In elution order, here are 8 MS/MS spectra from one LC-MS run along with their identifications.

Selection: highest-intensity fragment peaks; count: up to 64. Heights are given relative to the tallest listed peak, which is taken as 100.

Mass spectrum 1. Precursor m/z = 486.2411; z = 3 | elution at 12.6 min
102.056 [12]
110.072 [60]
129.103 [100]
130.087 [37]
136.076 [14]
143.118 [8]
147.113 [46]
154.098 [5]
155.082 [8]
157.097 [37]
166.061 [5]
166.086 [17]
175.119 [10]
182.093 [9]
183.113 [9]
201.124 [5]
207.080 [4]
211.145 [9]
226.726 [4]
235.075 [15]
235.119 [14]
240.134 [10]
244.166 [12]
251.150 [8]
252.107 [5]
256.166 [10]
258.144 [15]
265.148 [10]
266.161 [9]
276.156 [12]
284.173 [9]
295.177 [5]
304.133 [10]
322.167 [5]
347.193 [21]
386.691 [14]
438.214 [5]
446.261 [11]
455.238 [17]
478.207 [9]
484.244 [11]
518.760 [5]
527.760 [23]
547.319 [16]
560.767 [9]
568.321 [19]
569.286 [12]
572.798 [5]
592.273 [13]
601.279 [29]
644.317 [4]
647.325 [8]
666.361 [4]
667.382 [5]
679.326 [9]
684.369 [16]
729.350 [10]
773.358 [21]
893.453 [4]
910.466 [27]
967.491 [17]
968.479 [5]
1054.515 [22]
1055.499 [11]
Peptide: VGVM[Oxidation]SGPEHTVAEK 99%
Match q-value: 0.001
Precursor neutral mass: 1455.701 Da
Order not fixed by the main ion series: H9-T10
Fragment assignments:
mz,ion
129.103,a2
110.072,Imm-H
147.113,y1
130.087,y1-NH3
157.097,b2
601.279,y11++
910.466,y8
527.760,y10++
1054.515,y10
773.358,b8
347.193,y3
967.491,y9
684.369,y6
235.075,int M[Oxidation]S
258.144,y2-H2O
592.273,y11-H2O++
102.056,Imm-E
569.286,y11-CH4SO++
276.156,y2
484.244,y9++
446.261,y4
304.133,int GVM[Oxidation]
256.166,b3
679.326,y13++
183.113,int TV-H2O
155.082,int GP
647.325,y13-CH4SO++
518.760,y10-H2O++
201.124,int TV
666.361,y6-H2O
207.080,int M[Oxidation]S-CO
644.317,b7

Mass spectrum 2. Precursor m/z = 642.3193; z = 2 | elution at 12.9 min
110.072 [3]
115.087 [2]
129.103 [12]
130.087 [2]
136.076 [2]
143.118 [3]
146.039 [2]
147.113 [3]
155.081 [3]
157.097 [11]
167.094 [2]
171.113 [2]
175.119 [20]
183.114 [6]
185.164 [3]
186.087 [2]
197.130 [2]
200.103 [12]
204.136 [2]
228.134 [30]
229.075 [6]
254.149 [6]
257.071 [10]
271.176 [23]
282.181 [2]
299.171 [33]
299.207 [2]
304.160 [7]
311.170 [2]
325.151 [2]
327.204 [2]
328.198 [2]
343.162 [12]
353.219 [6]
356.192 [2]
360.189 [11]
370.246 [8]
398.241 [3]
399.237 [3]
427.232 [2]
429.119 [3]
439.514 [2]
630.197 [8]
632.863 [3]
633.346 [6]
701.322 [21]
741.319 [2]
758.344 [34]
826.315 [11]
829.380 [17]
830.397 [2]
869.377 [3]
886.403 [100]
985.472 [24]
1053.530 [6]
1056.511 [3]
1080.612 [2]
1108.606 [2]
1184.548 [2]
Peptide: VGAAVGAGPGNEER 99%
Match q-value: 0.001
Precursor neutral mass: 1282.624 Da
Order not fixed by the main ion series: V1-G2, P9-E12
Fragment assignments:
mz,ion
886.403,y9
758.344,y7
299.171,b4
228.134,b3
985.472,y10
271.176,a4
701.322,y6
175.119,y1
829.380,y8
200.103,int GAA
129.103,a2
157.097,b2
370.246,a5
304.160,y2
143.118,int AV-CO
398.241,b5
1056.511,y11
155.081,int GP
869.377,y9-NH3
741.319,y7-NH3
171.113,int AV
186.087,int GAG

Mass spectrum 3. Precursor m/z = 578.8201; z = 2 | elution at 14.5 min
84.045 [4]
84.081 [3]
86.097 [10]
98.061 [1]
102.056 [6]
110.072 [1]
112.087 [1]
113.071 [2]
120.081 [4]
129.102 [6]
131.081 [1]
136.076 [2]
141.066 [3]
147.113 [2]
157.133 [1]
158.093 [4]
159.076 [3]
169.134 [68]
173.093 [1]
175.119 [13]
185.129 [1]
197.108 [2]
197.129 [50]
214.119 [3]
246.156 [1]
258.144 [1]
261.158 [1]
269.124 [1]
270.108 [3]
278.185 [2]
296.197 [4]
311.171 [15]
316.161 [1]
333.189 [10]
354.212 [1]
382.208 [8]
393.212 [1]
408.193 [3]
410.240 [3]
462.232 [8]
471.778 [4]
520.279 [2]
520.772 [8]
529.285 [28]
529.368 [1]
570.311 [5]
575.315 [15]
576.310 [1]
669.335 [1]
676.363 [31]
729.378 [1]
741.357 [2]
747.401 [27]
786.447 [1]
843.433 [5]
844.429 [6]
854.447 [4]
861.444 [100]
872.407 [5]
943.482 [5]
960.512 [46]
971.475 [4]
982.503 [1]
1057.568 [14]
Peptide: VPVNATLESAR 99%
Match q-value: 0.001
Precursor neutral mass: 1155.626 Da
Order not fixed by the main ion series: none
Fragment assignments:
mz,ion
861.444,y8
169.134,a2
197.129,b2
960.512,y9
676.363,y6
529.285,y10++
747.401,y7
575.315,y5
311.171,int PVN
1057.568,y10
175.119,y1
86.097,Imm-L/I
333.189,y3
382.208,int PVNA
520.772,y10-NH3++
462.232,y4
102.056,Imm-E
943.482,y9-NH3
570.311,precursor-NH3++
843.433,y8-H2O
84.045,Imm-E-H2O
158.093,y1-NH3
296.197,b3
410.240,b4
141.066,int SA-H2O
214.119,int VN
159.076,int SA
278.185,b3-H2O
520.279,y10-H2O++
393.212,b4-NH3
316.161,y3-NH3
131.081,int SA-CO
112.087,Imm-R-NH3
246.156,y2
173.093,int AT

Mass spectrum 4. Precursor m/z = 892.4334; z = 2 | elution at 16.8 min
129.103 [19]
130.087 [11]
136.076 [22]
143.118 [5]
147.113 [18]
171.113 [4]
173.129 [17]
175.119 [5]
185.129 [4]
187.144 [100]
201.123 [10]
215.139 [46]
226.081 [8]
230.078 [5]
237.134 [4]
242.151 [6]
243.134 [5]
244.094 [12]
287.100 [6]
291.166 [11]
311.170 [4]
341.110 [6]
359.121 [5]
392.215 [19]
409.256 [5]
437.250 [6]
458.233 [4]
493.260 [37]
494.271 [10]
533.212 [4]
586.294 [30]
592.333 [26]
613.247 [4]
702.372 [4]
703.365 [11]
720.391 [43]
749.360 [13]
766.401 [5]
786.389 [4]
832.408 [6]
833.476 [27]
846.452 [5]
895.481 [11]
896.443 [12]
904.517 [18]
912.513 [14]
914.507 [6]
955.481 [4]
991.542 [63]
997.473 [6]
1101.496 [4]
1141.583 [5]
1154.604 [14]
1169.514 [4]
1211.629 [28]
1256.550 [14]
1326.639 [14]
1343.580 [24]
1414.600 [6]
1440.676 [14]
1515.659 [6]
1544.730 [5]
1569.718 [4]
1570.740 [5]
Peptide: TLENDGYSAIQVTTGSK 90%
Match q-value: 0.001
Precursor neutral mass: 1782.852 Da
Order not fixed by the main ion series: T1-L2, G15-S16
Fragment assignments:
mz,ion
187.144,a2
991.542,y10
215.139,b2
720.391,y7
493.260,y5
1211.629,y12
833.476,y8
592.333,y6
136.076,Imm-Y
129.103,y1-H2O
392.215,y4
904.517,y9
147.113,y1
173.129,int VT-CO
1154.604,y11
1440.676,y14
1326.639,y13
244.094,int EN
703.365,y7-NH3
291.166,y3
130.087,y1-NH3
201.123,int VT
226.081,int EN-H2O
287.100,int NDG
341.110,int END-H2O
242.151,int IQ
243.134,int LE
230.078,int ND
359.121,int END
1569.718,y15
702.372,y7-H2O
185.129,int AI
458.233,b4
613.247,b6-NH3

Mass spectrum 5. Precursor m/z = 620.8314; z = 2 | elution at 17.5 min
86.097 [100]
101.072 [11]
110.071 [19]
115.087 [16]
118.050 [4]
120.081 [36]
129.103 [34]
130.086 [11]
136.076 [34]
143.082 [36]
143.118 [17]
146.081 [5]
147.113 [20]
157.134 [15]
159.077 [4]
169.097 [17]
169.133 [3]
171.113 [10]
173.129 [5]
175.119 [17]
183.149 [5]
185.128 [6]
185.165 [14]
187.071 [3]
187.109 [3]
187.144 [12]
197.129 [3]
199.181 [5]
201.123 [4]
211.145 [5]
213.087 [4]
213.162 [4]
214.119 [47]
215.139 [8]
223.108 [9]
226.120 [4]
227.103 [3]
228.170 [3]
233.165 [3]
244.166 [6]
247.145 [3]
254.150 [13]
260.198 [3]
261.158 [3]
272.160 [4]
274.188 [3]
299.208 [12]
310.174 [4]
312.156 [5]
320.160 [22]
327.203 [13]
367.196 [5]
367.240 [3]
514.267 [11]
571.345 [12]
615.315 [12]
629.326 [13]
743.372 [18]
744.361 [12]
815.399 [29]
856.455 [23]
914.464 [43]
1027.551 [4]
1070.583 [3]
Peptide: AAAIVAETFGYK 99%
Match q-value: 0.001
Precursor neutral mass: 1239.648 Da
Order not fixed by the main ion series: none
Fragment assignments:
mz,ion
86.097,Imm-L/I
214.119,b3
914.464,y8
143.082,b2
120.081,Imm-F
136.076,Imm-Y
129.103,y1-H2O
815.399,y7
856.455,b9-H2O
147.113,y1
143.118,int VA-CO
115.087,a2
157.134,int AI-CO
185.165,int IV-CO
327.203,b4
615.315,y5
744.361,y6
299.208,a4
514.267,y4
130.086,y1-NH3
171.113,int VA
185.128,int AI
367.196,y3
1027.551,y9
310.174,y2
213.162,int IV

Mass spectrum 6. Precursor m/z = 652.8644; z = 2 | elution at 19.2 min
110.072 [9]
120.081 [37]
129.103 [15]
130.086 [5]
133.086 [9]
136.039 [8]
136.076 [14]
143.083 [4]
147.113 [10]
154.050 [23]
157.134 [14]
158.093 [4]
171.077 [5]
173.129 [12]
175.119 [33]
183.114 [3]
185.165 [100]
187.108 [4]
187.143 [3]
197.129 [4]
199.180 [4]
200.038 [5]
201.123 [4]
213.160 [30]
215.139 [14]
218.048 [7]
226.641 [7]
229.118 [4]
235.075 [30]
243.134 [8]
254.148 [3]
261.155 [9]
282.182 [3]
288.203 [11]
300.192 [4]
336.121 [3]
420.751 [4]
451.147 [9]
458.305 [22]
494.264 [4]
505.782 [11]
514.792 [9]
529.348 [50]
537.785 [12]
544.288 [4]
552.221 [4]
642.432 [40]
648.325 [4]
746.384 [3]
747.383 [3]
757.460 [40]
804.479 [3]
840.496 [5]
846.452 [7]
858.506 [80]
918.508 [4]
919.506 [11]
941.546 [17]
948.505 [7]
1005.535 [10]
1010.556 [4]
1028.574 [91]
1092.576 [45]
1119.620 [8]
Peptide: LVSM[Oxidation]TDIAGLLR 99%
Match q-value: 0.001
Precursor neutral mass: 1303.714 Da
Order not fixed by the main ion series: L1-V2, G9-L10
Fragment assignments:
mz,ion
185.165,a2
1028.574,y10-CH4SO
858.506,y8
529.348,y5
1092.576,y10
642.432,y6
757.460,y7
175.119,y1
235.075,int SM[Oxidation]
213.160,b2
458.305,y4
941.546,y9-CH4SO
537.785,y10-H2O++
288.203,y2
1005.535,y9
451.147,int SM[Oxidation]TD
840.496,y8-H2O
201.123,int DI-CO
300.192,b3
187.108,int VS
158.093,y1-NH3
229.118,int DI
420.751,y8-H2O++
282.182,b3-H2O
336.121,int SM[Oxidation]T

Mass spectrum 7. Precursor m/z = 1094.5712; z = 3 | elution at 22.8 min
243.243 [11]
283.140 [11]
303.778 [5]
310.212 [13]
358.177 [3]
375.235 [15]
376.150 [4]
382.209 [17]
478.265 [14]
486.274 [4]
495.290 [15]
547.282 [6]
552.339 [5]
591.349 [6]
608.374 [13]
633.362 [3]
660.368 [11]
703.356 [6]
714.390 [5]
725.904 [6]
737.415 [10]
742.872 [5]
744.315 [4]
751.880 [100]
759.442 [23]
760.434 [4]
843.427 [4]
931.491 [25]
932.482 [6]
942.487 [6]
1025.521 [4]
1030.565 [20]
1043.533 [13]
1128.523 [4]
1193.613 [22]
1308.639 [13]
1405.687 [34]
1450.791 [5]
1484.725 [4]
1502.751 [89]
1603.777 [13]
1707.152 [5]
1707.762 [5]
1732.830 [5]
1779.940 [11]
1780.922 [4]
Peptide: ANPVLLEPIM[Oxidation]KVEVETPPDYVGDVIGDLSR 99%
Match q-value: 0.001
Precursor neutral mass: 3280.692 Da
Order not fixed by the main ion series: A1-P3, P8-E13, G22-D23, G26-D27, L28-R30
Fragment assignments:
mz,ion
751.880,y14++
1502.751,y14
1405.687,y13
931.491,y9
759.442,y7
1193.613,y11
1030.565,y10
382.209,b4
495.290,b5
375.235,y3
478.265,b5-NH3
310.212,int PVL
608.374,b6
1603.777,y15
1308.639,y12
660.368,y6
283.140,b3
1779.940,b16
737.415,b7
591.349,b6-NH3
547.282,y5
703.356,y13++
725.904,b13++
552.339,int PVLLE
1450.791,b13
742.872,y14-H2O++
714.390,int PIM[Oxidation]KVE
1732.830,y16
486.274,int PIM[Oxidation]K
1484.725,y14-H2O
376.150,int PDY
358.177,int PIM[Oxidation]

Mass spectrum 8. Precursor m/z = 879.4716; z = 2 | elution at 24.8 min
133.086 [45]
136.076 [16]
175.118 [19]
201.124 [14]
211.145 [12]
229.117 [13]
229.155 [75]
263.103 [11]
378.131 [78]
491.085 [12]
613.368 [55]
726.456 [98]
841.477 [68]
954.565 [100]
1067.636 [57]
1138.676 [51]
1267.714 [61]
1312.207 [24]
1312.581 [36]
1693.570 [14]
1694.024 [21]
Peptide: FDDIEALLDLPLVER 99%
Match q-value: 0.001
Precursor neutral mass: 1756.929 Da
Order not fixed by the main ion series: F1-D2, P11-E14
Fragment assignments:
mz,ion
954.565,y8
726.456,y6
378.131,b3
841.477,y7
1267.714,y11
1067.636,y9
613.368,y5
1138.676,y10
175.118,y1
201.124,int DI-CO
229.117,int DI
211.145,int LP
263.103,b2

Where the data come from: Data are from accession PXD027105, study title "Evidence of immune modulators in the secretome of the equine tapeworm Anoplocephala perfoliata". Adult equine tapeworms were maintained in vitro and their secretome was fractionated by size exclusion chromatography into extracellular vesicles (EVs) and EV-depleted excretory-secretory products (ESP). Proteomics profiled whole EVs, trypsin-shaved EV surface proteins and EV-depleted ESP to identify putative immune modulators, searched against a new de novo transcriptome. The sample: organism: Anoplocephala perfoliata; material: excretory-secretory products (culture supernatant of adult worms); medium: supplemented DMEM; time: 5 h in vitro maintenance. Digestion enzyme: trypsin. MS used: Q Exactive HF.